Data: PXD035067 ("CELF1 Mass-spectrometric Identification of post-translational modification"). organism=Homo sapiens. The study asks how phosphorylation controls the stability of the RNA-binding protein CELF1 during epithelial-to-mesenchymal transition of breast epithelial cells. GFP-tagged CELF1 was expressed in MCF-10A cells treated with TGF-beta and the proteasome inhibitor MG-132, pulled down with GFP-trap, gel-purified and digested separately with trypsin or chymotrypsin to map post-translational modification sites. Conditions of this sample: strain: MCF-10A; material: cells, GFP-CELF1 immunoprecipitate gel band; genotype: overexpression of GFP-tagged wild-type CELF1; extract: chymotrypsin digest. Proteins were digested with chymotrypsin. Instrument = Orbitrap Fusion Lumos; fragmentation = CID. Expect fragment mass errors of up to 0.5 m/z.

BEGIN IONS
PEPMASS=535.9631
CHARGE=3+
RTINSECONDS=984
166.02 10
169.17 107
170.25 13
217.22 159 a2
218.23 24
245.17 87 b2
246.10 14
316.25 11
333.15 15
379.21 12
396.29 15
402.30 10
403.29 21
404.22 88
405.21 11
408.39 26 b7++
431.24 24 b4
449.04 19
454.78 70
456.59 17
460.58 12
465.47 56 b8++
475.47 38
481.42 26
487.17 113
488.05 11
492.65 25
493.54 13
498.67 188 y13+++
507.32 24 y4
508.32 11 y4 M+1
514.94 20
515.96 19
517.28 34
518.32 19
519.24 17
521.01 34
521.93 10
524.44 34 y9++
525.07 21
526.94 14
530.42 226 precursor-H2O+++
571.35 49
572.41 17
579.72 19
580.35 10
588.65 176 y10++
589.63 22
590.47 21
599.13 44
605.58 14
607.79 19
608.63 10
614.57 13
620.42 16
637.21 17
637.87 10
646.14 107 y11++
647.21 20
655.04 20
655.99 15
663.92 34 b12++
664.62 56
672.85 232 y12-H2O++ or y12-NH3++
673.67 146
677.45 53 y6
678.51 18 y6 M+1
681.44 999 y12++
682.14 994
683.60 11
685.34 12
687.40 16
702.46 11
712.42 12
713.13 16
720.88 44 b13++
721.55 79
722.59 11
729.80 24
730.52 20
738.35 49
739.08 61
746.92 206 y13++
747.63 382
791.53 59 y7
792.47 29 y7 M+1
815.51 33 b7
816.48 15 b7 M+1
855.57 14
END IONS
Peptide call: IMADKQKNGIKVNF (0.99)
Modified residues: none
Theoretical neutral mass: 1604.8708 Da
Precursor mass error: -2.1 ppm
Bond coverage: 10 of 13
Protein: Green fluorescent protein (GFP, P42212)
Position in protein: 152-165
Organism: Aequorea victoria
Measured neutral mass: 1604.867 Da
Residues whose order the peaks leave open: Q6-K7, G9-I10, K11-V12